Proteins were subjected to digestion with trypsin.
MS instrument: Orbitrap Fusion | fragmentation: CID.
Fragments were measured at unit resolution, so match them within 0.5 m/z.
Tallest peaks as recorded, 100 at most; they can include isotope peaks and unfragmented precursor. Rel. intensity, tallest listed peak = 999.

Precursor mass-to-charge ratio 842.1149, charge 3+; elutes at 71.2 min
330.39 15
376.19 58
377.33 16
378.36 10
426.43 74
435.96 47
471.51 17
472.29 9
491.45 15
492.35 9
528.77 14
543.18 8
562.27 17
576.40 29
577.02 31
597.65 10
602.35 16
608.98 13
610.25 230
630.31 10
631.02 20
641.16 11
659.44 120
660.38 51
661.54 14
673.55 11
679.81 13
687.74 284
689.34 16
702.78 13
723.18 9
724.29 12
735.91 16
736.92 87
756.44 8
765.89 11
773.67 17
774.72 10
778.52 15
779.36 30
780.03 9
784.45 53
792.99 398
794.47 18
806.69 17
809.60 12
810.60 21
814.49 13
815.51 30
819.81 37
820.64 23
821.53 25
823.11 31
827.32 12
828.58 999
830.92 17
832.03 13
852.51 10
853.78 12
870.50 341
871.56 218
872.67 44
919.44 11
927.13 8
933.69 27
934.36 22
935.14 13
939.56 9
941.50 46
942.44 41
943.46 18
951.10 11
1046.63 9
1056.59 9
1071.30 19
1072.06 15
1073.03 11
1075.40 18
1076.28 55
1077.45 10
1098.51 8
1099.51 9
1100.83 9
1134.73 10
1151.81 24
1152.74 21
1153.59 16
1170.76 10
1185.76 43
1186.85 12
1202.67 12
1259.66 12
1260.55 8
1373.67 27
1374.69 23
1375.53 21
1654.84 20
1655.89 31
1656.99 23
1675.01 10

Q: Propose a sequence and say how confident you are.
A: [TMT6plex]-C[Methylthio]K[TMT6plex]DGFFGNPLAPNPADK[TMT6plex]
Match confidence: confident, 99%

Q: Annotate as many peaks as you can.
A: y1 (376.19), y4 (659.44), y6 (870.50), y6^2+ (435.96), y7 (941.50), y9 (1151.81), y9^2+ (576.40), b3^2+ (426.43), b8 (1373.67), b8^2+ (687.74), b13^2+ (933.69), y14-18 (1655.89), y1 M+1 (377.33), y4 M+1 (660.38), y6 M+1 (871.56), y9 M+1 (1152.74), b8 M+1 (1374.69), y14-18 M+1 (1656.99)

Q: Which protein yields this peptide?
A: Laminin subunit gamma-1 (LAMC1, P11047), residues 864 to 880.

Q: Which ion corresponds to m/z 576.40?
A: Identity of m/z 576.40: y9^2+ - the last 9 residues (PLAPNPADK), charge 2+.

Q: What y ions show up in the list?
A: y1, y4, y6, y7 and y9.